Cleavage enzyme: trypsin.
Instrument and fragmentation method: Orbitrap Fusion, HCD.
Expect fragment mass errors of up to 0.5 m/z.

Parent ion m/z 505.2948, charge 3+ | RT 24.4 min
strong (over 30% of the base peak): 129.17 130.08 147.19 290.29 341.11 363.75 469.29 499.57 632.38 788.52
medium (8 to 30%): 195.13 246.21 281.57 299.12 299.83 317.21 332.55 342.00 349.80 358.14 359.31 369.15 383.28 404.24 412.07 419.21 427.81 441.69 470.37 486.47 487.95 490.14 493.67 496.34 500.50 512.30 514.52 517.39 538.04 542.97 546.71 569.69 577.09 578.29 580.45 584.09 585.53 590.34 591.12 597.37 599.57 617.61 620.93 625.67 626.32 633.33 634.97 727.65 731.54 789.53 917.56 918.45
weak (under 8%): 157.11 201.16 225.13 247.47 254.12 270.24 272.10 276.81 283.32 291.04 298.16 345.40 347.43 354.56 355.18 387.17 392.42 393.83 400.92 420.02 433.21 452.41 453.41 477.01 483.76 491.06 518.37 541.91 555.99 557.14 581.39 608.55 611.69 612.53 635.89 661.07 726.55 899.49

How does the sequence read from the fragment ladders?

A precursor at m/z 505.2948 with charge 3+ means a neutral mass of 1512.863 Da.

y series (read from the C-terminus; start 19.018, water plus a proton):
y1 147.19: +128.17 = K/Q
y2 246.21: +99.02 = V
y3 317.21: +71.00 = A
y4 404.24: +87.03 = S
y5 517.39: +113.15 = L/I
y6 632.38: +114.99 = D
y7 731.54: +99.16 = V
y8 788.52: +56.98 = G
y9 917.56: +129.04 = E
Going from the last y ion to the whole peptide (MH+): 596.31 = a stretch of undetermined residues

Take a proton (1.007) as the start and read the b series from the N-terminus:
b2 270.24: +269.23 = tentatively L/I + R, order unknown
b4 469.29: +199.05 = tentatively A + K/Q, order unknown
b5 597.37: +128.08 = K/Q
b6 726.55: +129.18 = E

The steps fix <269.23><199.05>(K/Q)EGVDLSAV(K/Q), where a mass stands for residues that they leave open. L is written for L/I.

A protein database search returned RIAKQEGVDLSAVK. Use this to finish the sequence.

269.23 Da is RI, whose residues add up to 269.185.
199.05 Da is AK, whose residues add up to 199.132.
The whole peptide comes to 1512.862 Da, against 1512.863 measured.

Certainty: confident
Peaks accounted for:
a1 or y1-H2O	129.17
y1	147.19
y2	246.21
b2	270.24
y3	317.21
b6++	363.75
b7-H2O++	383.28
b7++	392.42
y4	404.24
b4-NH3	452.41
b4	469.29
b4 13C	470.37
y5	517.39
y5 13C	518.37
b10++	555.99
b5-NH3	580.45
b5	597.37
b11++	599.57
y6	632.38
y6 13C	633.33
b12++	634.97
b6	726.55
y7	731.54
y8	788.52
y8 13C	789.53
y9-H2O	899.49
y9	917.56
y9 13C	918.45